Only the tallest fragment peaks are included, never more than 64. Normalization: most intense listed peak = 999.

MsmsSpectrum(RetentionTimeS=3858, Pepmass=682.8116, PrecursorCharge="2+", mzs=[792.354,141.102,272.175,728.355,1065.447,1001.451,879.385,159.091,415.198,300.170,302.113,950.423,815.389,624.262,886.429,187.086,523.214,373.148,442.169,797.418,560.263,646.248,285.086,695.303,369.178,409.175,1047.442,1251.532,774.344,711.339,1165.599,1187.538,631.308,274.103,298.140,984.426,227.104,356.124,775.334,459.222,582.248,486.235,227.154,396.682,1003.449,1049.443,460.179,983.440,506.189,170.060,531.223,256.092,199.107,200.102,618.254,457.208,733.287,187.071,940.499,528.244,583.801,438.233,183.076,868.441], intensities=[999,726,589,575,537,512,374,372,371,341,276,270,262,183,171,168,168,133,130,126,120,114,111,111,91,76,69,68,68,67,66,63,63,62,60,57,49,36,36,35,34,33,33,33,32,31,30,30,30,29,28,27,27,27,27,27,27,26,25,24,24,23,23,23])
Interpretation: IWDASPATNM[+15.9949]DK (prob. 99%)
Chemical formula: C58H89N15O21S
Mass error: +0.6 ppm
Share of listed intensity explained: 76%
From protein: Citrate synthase (cit, Q6MK98)
Position in protein: 124-135
Measured neutral mass: 1363.609 Da
Stretches of unproven order: M10-K12
Peak assignments:
159.09	immonium W
187.07	internal-DA
256.09	internal-DAS-H2O
272.18	a2
274.10	internal-DAS
300.17	b2
302.11	internal-WD
373.15	internal-WDA
396.68	y7(2+)
409.18	y3
415.20	b3
459.22	y4-CH4SO
460.18	internal-WDAS
486.24	b4
506.19	y4-NH3
523.21	y4
531.22	internal-PATNM[+15.9949]
560.26	y5-CH4SO
624.26	y5
646.25	internal-PATNM[+15.9949]D
695.30	y6
728.36	y7-CH4SO
774.34	y7-H2O
775.33	y7-NH3
792.35	y7
815.39	y8-CH4SO
879.39	y8
886.43	y9-CH4SO
950.42	y9
1001.45	y10-CH4SO
1047.44	y10-H2O
1065.45	y10
1187.54	y11-CH4SO
1251.53	y11

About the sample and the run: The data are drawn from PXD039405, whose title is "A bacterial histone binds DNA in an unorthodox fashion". Cleaved with trypsin. Precursor fragmentation: HCD.